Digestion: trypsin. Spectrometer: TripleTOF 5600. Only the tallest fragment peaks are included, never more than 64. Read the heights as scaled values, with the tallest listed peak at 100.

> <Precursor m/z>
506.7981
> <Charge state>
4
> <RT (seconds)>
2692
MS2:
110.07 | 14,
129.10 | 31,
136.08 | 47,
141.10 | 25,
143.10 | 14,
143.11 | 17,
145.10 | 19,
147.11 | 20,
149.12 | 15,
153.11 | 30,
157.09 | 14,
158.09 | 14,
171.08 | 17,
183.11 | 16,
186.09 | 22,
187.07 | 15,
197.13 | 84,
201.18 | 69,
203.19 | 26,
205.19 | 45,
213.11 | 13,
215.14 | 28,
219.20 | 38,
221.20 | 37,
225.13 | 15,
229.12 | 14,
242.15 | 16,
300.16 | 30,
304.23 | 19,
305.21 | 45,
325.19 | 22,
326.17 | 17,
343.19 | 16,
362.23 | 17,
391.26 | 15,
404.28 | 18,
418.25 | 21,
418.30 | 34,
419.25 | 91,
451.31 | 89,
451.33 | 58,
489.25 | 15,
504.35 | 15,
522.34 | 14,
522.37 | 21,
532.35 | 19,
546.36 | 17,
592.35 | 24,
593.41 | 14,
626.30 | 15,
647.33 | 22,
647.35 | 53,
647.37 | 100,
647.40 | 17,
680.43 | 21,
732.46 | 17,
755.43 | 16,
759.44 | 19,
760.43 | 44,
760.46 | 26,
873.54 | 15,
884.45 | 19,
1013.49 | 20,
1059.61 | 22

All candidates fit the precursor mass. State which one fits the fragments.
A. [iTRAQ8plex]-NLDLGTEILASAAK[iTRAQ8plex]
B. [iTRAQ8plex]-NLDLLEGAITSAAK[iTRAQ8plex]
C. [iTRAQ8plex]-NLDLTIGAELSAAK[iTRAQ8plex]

The answer is B, [iTRAQ8plex]-NLDLLEGAITSAAK[iTRAQ8plex]. The matched b and y ions number 5 for A, 7 for B and 5 for C.

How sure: 0.99
Peak labels: 451.31 is y1; 680.43 is y4; 419.25 is b1; 647.37 is b3; 760.46 is b4; 873.54 is b5; 1059.61 is b7; 391.26 is a1; 504.35 is a2; 732.46 is a4; 300.16 is internal LEG; 305.21 is cleaved tag